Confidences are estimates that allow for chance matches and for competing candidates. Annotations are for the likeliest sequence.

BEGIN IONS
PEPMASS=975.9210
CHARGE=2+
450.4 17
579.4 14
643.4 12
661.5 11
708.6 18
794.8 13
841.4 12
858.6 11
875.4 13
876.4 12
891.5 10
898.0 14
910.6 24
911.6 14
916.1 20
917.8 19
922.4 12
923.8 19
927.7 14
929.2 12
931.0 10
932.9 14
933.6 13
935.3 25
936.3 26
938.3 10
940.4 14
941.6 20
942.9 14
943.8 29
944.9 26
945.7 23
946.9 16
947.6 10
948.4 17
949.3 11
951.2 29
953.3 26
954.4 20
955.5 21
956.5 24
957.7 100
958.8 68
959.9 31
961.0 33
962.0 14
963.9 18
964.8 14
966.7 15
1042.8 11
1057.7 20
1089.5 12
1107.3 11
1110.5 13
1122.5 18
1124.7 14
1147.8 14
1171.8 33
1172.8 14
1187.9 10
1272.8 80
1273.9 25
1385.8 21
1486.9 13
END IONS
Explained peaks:
450.4: y3
579.4: y4
661.5: b6-18
708.6: y5
794.8: y13^2+
910.6: y7
911.6: y7 iso1
932.9: y15^2+
1057.7: y8
1171.8: y9
1172.8: y9 iso1
1272.8: y10
1273.9: y10 iso1
1385.8: y11
1486.9: y12
Peptide: SFETTLTNM(ox)SDEEFQR
Reliability: firm
Not ruled out: -
Molecular formula: C81H123N21O33S
Precursor mass error: -2.0 ppm
Share of listed intensity explained: 26%
Bonds covered: 11 of 15
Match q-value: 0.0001

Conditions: Organism(s): Selaginella moellendorffii. Protease used: trypsin. Run on Orbitrap Fusion Lumos. Fragment tolerance: 0.5 m/z.